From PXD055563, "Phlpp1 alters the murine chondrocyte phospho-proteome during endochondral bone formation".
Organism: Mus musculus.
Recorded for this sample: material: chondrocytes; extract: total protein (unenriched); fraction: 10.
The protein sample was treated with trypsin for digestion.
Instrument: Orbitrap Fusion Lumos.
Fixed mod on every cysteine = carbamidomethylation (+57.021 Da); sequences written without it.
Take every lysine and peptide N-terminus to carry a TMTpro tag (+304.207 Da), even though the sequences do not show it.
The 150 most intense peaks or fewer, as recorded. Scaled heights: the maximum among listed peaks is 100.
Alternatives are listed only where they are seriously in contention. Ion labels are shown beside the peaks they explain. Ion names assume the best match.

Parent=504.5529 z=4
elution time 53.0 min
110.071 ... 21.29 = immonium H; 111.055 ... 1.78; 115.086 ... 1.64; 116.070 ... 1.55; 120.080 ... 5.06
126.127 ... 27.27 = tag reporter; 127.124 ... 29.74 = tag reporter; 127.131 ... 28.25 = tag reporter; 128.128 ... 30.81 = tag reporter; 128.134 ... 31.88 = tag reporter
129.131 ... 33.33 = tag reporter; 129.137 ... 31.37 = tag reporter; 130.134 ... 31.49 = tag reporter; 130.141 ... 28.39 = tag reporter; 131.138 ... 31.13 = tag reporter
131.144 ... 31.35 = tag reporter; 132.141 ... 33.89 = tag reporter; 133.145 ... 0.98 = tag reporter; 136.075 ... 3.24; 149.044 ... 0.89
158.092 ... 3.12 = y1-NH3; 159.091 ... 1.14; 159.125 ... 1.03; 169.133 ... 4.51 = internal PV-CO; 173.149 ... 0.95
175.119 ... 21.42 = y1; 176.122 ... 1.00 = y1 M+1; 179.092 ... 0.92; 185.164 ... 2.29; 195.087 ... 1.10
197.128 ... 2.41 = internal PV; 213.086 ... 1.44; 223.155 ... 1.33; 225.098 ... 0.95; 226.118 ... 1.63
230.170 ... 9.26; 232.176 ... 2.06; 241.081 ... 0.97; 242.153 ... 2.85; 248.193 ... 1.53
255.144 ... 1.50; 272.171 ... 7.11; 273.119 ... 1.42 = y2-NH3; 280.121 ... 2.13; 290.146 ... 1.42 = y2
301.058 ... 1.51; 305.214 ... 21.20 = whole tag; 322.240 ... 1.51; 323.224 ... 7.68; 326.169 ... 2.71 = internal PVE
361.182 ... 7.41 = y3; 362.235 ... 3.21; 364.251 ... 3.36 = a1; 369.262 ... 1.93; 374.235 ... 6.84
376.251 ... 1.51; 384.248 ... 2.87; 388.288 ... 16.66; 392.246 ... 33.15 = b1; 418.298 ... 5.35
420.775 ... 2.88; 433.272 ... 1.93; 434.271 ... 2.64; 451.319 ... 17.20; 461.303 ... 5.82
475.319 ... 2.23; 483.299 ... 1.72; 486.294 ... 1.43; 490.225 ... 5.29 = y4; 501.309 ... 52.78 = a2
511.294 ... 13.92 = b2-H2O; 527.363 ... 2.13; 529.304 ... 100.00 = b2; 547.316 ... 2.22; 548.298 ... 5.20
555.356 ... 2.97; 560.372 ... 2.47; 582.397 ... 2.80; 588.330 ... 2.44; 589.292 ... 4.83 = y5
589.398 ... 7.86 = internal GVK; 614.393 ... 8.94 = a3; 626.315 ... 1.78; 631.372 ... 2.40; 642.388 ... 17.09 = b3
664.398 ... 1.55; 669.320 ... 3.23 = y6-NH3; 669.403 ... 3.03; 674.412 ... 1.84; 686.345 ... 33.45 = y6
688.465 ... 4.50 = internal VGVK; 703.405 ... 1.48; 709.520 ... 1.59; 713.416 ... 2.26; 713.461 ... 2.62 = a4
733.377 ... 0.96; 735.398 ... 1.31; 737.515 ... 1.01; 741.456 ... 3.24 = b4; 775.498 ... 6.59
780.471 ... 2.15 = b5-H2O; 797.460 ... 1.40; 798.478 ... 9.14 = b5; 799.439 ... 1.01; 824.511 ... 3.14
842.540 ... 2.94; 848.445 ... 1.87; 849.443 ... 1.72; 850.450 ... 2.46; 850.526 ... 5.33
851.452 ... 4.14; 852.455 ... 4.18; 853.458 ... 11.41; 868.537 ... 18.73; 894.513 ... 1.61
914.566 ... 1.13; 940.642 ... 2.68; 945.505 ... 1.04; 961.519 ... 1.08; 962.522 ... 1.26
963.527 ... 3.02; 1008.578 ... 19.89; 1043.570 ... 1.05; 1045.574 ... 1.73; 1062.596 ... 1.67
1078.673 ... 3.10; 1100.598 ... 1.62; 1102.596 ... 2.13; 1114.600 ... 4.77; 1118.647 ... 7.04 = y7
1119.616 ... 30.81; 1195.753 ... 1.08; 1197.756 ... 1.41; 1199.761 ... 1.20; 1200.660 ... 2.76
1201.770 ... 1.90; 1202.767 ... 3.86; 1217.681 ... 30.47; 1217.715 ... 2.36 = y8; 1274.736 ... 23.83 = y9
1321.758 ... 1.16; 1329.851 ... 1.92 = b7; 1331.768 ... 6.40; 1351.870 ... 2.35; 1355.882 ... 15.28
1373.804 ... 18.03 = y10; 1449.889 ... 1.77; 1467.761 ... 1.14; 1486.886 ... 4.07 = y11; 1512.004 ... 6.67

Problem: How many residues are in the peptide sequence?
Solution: Residue count: 13.

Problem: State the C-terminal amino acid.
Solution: Arginine, R.

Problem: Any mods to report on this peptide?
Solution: The answer is no.

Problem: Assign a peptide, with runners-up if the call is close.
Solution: {"SHLVGVKPVEADR": 0.99}

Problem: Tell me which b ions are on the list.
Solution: b1, b2, b3, b4, b5 and b7.

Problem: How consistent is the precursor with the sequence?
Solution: Using the theoretical m/z of 504.5528, one obtains an error of +0.2 ppm.

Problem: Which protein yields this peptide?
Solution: Protein transport protein Sec16A (Sec16a, E9QAT4), residues 638 to 650.